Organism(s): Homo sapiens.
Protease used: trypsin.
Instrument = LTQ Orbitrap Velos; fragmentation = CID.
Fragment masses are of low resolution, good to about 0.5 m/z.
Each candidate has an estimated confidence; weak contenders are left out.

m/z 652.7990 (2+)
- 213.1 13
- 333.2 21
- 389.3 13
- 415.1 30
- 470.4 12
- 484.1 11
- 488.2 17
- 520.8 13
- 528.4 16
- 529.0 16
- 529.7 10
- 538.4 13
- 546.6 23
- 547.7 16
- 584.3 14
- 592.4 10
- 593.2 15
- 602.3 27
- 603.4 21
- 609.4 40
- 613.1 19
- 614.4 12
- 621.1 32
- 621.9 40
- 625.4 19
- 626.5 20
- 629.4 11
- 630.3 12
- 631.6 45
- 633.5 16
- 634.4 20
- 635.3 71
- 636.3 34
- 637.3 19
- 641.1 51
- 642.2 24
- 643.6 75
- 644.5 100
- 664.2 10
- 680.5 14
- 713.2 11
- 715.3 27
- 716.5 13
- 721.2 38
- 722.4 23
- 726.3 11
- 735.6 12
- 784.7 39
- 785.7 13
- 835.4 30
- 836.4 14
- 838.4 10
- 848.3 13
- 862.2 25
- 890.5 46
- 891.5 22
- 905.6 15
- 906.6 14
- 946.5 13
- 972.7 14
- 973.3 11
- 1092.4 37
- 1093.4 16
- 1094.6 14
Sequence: LVEQNGTDDWK (0.90)
Molecular formula: C56H85N15O21 | Theoretical neutral mass: 1303.6044 Da | Precursor error: -16.1 ppm | Explained intensity: 20% | Bond coverage: 5 of 10 | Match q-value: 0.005 | Protein's organism: Homo sapiens
Explained peaks: 643.6 [precursor-H2O^2], 721.2 [y6], 1092.4 [y9], 835.4 [y7], 722.4 [y6 iso1], 333.2 [y2], 1093.4 [y9 iso1], 836.4 [y7 iso1], 584.3 [b5], 213.1 [b2], 664.2 [y5]